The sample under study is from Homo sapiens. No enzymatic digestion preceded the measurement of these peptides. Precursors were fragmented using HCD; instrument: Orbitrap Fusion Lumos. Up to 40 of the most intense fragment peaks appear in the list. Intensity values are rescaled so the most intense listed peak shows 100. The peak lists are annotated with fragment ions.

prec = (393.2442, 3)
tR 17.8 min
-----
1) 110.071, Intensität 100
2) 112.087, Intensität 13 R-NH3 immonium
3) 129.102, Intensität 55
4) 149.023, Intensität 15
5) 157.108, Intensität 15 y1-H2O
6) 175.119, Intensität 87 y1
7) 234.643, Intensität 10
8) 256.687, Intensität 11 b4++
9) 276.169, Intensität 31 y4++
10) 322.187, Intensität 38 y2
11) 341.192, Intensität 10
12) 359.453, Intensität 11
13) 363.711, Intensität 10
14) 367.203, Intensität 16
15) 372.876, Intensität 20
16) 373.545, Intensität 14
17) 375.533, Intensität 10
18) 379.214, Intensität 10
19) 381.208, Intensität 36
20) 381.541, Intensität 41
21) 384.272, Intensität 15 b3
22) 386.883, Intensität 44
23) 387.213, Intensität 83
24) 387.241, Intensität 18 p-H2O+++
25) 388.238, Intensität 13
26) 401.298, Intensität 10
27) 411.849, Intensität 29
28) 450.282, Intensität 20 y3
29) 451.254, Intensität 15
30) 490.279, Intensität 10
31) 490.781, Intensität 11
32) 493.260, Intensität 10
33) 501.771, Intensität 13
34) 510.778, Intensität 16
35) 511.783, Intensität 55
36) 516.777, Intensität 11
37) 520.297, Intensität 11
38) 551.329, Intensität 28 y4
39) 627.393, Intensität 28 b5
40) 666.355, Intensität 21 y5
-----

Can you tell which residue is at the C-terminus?
Arginine [R].

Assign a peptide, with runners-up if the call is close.
RVKKDTKFR (prob. 99%)